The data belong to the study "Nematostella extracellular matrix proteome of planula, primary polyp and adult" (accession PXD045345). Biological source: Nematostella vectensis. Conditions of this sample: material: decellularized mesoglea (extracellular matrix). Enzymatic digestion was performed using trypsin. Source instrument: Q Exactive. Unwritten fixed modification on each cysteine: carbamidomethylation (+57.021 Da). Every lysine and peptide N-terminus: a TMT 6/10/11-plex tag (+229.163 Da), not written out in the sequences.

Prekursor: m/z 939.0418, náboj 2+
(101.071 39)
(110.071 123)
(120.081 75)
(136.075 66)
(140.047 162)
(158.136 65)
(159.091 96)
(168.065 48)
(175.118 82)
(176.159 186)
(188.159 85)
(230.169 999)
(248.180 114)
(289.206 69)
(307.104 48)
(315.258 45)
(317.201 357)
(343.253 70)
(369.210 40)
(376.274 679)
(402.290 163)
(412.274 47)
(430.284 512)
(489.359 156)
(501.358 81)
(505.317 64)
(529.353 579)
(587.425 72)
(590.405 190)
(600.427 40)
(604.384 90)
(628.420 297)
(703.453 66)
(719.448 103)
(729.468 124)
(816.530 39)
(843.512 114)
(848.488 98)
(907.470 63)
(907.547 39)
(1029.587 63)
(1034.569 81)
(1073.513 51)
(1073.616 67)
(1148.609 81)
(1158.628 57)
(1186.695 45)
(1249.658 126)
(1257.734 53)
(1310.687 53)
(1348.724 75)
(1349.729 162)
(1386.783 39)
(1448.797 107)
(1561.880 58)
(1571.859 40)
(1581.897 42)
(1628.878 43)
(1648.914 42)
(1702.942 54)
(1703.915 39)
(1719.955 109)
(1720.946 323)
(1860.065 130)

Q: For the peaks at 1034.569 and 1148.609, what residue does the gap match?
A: Observed difference: 114.040. Matching residue: asparagine (N). Residue mass: 114.043.

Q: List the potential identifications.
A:
1. SIVVTNWEETIK [secure]

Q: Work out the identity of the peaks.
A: 230.169 = tag ion, 376.274 = y1+, 529.353 = b3+, 430.284 = b2+, 317.201 = b1+, 628.420 = b4+, 590.405 = y3+, 402.290 = a2+, 489.359 = y2+, 1249.658 = y8+, 729.468 = b5+, 843.512 = b6+, 719.448 = y4+, 848.488 = y5+, 159.091 = imm(W), 1148.609 = y7+, 1034.569 = y6+, 501.358 = a3+, 1348.724 = y9+, 289.206 = a1+, 1029.587 = b7+, 1158.628 = b8+, 412.274 = b2-H2O+, 600.427 = a4+

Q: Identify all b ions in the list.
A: b1, b2, b3, b4, b5, b6, b7 and b8.